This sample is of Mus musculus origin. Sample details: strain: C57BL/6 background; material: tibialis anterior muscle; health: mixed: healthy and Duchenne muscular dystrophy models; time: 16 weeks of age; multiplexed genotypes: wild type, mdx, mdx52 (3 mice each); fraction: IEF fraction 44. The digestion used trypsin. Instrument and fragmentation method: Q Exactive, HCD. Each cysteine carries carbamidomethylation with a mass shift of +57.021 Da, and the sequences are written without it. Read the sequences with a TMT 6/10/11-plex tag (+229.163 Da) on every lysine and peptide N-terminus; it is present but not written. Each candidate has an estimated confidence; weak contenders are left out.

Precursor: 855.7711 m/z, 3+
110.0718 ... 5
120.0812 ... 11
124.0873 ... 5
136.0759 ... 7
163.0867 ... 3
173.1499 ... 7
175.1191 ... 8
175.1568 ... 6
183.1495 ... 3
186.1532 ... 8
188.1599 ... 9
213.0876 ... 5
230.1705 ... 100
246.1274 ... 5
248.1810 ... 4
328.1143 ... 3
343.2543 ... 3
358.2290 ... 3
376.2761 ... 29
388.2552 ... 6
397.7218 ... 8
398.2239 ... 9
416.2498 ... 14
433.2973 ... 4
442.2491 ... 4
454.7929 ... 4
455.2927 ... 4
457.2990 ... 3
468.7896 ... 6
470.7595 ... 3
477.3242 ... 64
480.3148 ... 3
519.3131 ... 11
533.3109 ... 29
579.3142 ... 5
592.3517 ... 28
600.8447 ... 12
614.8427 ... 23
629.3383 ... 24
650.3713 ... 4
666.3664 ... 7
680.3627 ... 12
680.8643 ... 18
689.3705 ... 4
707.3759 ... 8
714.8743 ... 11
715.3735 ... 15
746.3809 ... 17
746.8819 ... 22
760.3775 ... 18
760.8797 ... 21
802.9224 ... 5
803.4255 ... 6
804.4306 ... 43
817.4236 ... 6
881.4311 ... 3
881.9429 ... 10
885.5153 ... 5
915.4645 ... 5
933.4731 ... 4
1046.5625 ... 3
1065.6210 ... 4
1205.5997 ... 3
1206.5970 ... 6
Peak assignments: 376.2761: y1 +K, 477.3242: y2 +T, 592.3517: y3 +D, 707.3759: y4 +D, 804.4306: y5 +P, 933.4731: y6 +E, 1046.5625: y7 +I, 1206.5970: y8 +C, 416.2498: b1 +W, 579.3142: b2 +Y, 468.7896: b3^2+ +K, 1065.6210: b4 +E, 533.3109: b4^2+, 614.8427: b5^2+ +Y, 680.3627: b6^2+ +M, 760.3775: b7^2+ +C, 689.3705: y4-H2O, 915.4645: y6-H2O, 388.2552: a1, 213.0876: internal-PD, 328.1143: internal-PDD, 650.3713: internal-YKE, 136.0759: immonium Y, 230.1705: tag ion, 680.8643: b6^2+ M+1, 760.8797: b7^2+ M+1
Candidate sequences:
  WYKEYMCIEPDDTK (firm, 99%)
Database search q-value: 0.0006
Neutral mass: 2564.291 Da